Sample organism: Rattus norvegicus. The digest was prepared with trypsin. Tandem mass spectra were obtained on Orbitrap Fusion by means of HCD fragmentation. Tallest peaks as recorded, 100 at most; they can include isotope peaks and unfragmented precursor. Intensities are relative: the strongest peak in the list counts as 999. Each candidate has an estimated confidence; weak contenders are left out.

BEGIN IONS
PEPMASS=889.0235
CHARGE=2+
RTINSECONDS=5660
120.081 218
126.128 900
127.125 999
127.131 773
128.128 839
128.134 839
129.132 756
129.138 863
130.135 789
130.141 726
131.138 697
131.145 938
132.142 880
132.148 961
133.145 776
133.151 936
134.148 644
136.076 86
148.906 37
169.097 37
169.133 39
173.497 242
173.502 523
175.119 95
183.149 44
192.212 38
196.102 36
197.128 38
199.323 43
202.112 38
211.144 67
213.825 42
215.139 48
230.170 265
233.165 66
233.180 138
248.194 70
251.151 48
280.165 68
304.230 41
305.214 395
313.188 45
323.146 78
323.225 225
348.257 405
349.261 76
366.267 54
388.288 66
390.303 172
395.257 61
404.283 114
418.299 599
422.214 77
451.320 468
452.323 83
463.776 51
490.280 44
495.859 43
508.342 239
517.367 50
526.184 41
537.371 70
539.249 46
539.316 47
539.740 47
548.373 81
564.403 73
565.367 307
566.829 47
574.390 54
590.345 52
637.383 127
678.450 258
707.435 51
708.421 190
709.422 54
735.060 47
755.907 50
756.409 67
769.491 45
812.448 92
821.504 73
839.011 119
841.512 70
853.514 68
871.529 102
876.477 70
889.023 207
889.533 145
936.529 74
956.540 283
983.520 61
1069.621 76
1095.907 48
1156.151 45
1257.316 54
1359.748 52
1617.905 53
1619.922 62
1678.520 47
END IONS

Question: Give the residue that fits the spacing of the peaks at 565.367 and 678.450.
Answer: Subtraction gives 113.083, which matches the residue mass of leucine or isoleucine (L/I) (113.084).

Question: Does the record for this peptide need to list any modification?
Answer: Yes, record a TMTpro tag on the N-terminus and a TMTpro tag on K10.

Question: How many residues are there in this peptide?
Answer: It contains 10 residues.

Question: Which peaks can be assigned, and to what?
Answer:
ion	m/z
imm F	120.081
tag reporter	126.128
tag reporter	127.125
tag reporter	127.131
tag reporter	128.128
tag reporter	128.134
tag reporter	129.132
tag reporter	129.138
tag reporter	130.135
tag reporter	130.141
tag reporter	131.138
tag reporter	131.145
tag reporter	132.142
tag reporter	132.148
tag reporter	133.145
tag reporter	133.151
tag reporter	134.148
imm Y	136.076
tag ion	305.214
a1	390.303
b1	418.299
y1	451.320
y1 isotope	452.323
y2	508.342
a2	537.371
FLYD internal	539.249
b2	565.367
y3	637.383
b3	678.450
y4	708.421
y4 isotope	709.422
y5	821.504
b4	841.512
precursor++	889.023
y6	936.529
b5	956.540
b6	1069.621
y9	1359.748

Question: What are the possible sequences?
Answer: [TMTpro]-LFLYDIAEGK[TMTpro] [99%]

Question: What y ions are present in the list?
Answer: y1, y2, y3, y4, y5, y6 and y9.

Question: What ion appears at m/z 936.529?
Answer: The ion y6 accounts for m/z 936.529: the last 6 residues (DIAEGK), charge 1+.